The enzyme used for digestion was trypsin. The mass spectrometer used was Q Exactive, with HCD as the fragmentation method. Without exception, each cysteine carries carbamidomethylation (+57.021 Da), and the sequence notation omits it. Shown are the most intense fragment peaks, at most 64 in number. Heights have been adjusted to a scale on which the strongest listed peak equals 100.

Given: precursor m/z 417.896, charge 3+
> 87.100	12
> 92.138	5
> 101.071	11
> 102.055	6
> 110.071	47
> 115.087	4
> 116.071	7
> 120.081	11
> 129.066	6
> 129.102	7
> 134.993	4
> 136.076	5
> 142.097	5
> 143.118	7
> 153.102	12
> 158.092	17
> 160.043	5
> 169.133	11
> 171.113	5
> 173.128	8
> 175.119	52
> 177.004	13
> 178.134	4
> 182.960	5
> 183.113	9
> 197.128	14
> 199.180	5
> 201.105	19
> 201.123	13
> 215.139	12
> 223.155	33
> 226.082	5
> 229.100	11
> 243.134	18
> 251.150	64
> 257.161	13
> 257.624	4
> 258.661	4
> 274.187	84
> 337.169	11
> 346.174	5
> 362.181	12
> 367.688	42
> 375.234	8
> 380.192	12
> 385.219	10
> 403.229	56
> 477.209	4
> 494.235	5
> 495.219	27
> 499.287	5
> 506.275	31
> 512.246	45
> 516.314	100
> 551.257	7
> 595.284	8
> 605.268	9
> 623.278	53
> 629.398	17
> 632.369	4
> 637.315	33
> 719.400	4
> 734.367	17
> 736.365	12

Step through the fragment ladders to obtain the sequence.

The uncharged mass of the precursor at m/z 417.896 (3+) is 1250.666 Da.

y ladder, starting at 19.018 for water plus a proton, read from the C-terminus:
y1 175.119: +156.101 = R
y2 274.187: +99.068 = V
y3 403.229: +129.042 = E
y4 516.314: +113.085 = L/I
y5 629.398: +113.084 = L/I
What remains between the final y ion and the whole peptide (MH+)? 622.28 = a gap that this step does not resolve

Take a proton (1.007) as the start and read the b series from the N-terminus:
b2 251.150: +250.143 = tentatively H + L/I, order unknown
b3 380.192: +129.042 = E
b4 495.219: +115.027 = D
b5 623.278: +128.059 = Q
b6 736.365: +113.087 = L/I

What the steps support is {250.143}EDQLLEVR; they leave the rest open. Mass does not tell L from I, so L stands for either.

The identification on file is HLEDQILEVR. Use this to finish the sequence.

250.143 = HL (calculated 250.143)
Calculated mass 1250.662 Da; observed 1250.666 Da.

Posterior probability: 99%
Ion assignments:
- y1, 175.119
- y2, 274.187
- y3, 403.229
- y4, 516.314
- y4++, 258.661
- y5, 629.398
- b2, 251.150
- b3, 380.192
- b4, 495.219
- b5, 623.278
- b6, 736.365
- y1-NH3, 158.092
- y2-NH3, 257.161
- y3-H2O, 385.219
- y4-NH3, 499.287
- b3-H2O, 362.181
- b4-H2O, 477.209
- b5-H2O, 605.268
- a2, 223.155
- a5, 595.284
- int. LE-CO, 215.139
- int. LE, 243.134
- imm. Q, 101.071
- imm. E, 102.055
- imm. H, 110.071